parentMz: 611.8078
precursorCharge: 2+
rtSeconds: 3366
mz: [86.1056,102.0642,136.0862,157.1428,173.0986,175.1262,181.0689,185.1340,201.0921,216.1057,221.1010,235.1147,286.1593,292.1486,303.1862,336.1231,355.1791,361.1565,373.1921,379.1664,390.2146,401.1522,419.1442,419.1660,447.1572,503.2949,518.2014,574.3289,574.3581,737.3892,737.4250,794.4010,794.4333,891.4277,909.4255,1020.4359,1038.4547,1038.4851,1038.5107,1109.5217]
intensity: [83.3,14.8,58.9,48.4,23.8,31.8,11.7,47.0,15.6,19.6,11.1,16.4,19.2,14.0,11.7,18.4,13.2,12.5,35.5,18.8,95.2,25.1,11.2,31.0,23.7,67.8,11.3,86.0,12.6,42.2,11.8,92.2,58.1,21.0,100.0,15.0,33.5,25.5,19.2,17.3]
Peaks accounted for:
390.2146	y3
503.2949	y4
574.3289	y5
737.3892	y6
794.4010	y7
891.4277	y8-18
909.4255	y8
1038.4851	y9
1109.5217	y10
Proposed sequence: LAEN(deam)GYAISQR
Confidence in the match: confident
PTMs: deamidation on N4
Calculated monoisotopic mass: 1221.5990 Da
Matched intensity: 41%
Cleavages seen: 8 of 10
Precursor neutral mass: 1221.601 Da
Order not shown by the fragments: S9-R11

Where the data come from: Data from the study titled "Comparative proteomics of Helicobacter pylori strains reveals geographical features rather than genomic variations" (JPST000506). Recorded for this sample: organism: Helicobacter pylori. Enzyme: trypsin.